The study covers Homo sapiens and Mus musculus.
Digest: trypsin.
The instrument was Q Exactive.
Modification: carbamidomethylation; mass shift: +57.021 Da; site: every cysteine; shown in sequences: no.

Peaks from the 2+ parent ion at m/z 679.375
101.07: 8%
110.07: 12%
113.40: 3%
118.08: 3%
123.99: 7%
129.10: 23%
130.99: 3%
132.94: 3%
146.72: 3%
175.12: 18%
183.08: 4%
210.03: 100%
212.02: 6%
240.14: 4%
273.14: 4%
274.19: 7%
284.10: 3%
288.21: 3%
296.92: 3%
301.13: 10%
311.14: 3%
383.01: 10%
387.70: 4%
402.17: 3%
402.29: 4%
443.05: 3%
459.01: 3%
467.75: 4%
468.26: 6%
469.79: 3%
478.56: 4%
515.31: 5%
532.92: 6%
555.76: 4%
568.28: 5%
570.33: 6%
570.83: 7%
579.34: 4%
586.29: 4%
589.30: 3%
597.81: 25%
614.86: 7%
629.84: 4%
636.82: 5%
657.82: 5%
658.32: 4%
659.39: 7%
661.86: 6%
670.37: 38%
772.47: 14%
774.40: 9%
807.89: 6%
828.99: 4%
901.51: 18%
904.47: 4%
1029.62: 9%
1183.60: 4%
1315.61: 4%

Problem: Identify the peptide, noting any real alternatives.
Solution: EAQKELQEKVR
How sure: 0.99

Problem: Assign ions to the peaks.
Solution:
imm. Q 101.07
y1 175.12
b2-H2O 183.08
y2 274.19
b3-H2O 311.14
y3 402.29
y8 2+ 515.31
b5-H2O 568.28
y9-H2O 2+ 570.33
y9-NH3 2+ 570.83
y9 2+ 579.34
b5 586.29
y10 2+ 614.86
y5 659.39
precursor-H2O 2+ 670.37
y6 772.47
y7 901.51
y8 1029.62

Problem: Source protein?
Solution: U4/U6 small nuclear ribonucleoprotein Prp3 (PRPF3, O43395, Homo sapiens), residues 455 to 465 (other genes whose proteins hold it: 1).

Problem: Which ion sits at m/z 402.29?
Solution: You are looking at y3 at m/z 402.29, which corresponds to the last 3 residues (KVR), charge 1+.